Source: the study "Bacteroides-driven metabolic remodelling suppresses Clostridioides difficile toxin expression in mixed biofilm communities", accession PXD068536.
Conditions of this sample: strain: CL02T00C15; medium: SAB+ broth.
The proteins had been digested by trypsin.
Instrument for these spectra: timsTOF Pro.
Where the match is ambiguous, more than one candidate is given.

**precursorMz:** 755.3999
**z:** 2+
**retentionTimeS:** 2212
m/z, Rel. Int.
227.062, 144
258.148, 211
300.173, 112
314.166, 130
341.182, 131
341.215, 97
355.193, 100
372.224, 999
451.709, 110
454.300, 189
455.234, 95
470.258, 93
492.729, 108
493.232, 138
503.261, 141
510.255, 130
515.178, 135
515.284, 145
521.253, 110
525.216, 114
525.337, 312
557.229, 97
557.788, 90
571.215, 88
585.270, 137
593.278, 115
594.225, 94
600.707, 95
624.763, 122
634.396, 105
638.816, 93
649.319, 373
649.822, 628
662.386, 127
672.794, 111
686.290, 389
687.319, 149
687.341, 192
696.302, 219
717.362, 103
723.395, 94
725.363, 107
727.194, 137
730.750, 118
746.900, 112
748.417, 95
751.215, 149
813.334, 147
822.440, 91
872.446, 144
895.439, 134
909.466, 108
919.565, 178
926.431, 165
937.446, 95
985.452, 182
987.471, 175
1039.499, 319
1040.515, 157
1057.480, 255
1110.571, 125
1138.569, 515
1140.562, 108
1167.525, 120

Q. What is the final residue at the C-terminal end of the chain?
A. Lysine (K)

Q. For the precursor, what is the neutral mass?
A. 1508.785 Da, obtained as 2 × (m/z − 1.00728).

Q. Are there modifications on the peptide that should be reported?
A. No, nothing to report.

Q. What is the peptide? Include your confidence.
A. VILQAHMDMVPQK
Est. probability: 99%

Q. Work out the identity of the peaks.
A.
m/z 372.22: y3
m/z 717.36: y6
m/z 985.45: y8
m/z 493.23: y8²⁺
m/z 649.32: y11²⁺
m/z 454.30: b4
m/z 525.34: b5
m/z 662.39: b6
m/z 1039.50: b9
m/z 1138.57: b10
m/z 355.19: y3-NH3
m/z 1167.53: y10-NH3
m/z 634.40: a6
m/z 1110.57: a10

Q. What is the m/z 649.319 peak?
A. m/z 649.319: y11²⁺, the last 11 residues (LQAHMDMVPQK), charge 2+.

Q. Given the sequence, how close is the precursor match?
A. m/z calculated: 755.3994. Resulting error: +0.6 ppm.

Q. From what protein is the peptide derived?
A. Cytosol non-specific dipeptidase (QNN11_06165, A0AA95HWH5), residues 71 to 83 (not unique: other genes encoding it, 7).